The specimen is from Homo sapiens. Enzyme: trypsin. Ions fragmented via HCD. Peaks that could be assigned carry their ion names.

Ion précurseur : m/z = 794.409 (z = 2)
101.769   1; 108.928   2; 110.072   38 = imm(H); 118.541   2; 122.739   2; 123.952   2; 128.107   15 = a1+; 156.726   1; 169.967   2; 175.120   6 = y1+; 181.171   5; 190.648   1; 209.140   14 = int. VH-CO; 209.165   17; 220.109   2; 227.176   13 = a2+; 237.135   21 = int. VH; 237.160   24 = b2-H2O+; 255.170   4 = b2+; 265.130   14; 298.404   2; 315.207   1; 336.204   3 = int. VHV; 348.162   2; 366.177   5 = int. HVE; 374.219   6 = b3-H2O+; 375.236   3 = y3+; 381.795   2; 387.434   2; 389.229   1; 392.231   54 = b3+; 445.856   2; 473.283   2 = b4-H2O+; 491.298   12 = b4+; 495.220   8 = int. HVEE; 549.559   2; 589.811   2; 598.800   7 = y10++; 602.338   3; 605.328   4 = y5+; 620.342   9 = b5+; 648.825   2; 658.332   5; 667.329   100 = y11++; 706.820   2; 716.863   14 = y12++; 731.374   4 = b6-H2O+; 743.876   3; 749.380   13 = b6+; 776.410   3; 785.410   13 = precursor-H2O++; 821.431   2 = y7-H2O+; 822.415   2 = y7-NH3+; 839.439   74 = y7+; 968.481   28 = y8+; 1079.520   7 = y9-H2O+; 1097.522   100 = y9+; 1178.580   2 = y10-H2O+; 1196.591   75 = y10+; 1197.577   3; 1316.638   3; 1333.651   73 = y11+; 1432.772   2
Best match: [Acetyl]-LVHVEEPHTETVR [high]
Modified residues: acetylation on the N-terminus
Elemental formula: C69H110N20O23
Theoretical neutral mass: 1586.8053 Da
Bonds covered: 9 of 12
Source protein: Alpha-2-macroglobulin (A2M, P01023)
Position in protein: 720-732
Species: Homo sapiens
Neutral mass: 1586.803 Da
Order taken from the database: P7-H8, T9-E10, T11-V12